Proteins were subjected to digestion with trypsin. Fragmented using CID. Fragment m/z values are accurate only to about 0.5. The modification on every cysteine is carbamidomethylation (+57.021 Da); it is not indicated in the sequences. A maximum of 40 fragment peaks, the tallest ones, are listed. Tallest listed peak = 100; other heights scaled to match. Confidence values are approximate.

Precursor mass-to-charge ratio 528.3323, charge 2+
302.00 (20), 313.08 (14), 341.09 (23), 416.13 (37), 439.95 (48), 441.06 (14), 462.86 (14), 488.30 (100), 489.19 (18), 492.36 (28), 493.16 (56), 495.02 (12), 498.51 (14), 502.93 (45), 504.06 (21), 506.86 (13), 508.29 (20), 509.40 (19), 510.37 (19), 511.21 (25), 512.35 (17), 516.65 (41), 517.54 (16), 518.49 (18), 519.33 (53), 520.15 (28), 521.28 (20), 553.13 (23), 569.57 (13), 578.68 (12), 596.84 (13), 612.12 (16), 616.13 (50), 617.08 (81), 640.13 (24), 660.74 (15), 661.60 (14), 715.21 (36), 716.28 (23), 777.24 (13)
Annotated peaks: y4 at 416.13 | y5 +S at 502.93 | y6 +L at 616.13 | y7 +V at 715.21 | b4 at 341.09 | b5 +V at 439.95 | b6 +L at 553.13 | b7 +S at 640.13 | a4 at 313.08 | parent-H2O++ at 519.33 | b5 iso1 at 441.06
Rank 1: GLGLVLSGAIR [0.40] or GLGLVISGAIR [0.10]
I/L variants: identical fragment masses.